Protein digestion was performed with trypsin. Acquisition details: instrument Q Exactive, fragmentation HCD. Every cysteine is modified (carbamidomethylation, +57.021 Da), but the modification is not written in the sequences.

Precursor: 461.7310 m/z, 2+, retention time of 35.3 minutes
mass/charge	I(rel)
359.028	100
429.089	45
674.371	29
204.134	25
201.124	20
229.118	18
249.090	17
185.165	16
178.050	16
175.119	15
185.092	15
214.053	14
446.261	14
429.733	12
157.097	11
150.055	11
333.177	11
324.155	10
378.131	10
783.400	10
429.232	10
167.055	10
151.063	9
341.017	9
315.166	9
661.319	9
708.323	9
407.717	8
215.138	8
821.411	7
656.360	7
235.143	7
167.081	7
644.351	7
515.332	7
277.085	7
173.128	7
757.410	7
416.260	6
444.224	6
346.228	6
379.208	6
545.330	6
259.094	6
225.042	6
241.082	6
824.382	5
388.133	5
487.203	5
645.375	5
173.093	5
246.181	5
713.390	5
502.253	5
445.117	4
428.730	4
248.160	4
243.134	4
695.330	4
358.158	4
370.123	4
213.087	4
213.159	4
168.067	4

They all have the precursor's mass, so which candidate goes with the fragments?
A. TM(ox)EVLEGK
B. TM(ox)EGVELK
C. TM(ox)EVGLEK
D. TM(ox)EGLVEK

Choice A, TM(ox)EVLEGK. Compare the matched b and y ions: 8 for A, 5 for B, 6 for C and 5 for D.

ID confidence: 0.99
Peak identities:
185.092 → b2-CH4SO
204.134 → y2
249.090 → b2
315.166 → y3-H2O
333.177 → y3
378.131 → b3
429.232 → y4-NH3
429.733 → parent-CH4SO 2+
446.261 → y4
545.330 → y5
656.360 → y6-H2O
674.371 → y6
757.410 → y7-CH4SO
821.411 → y7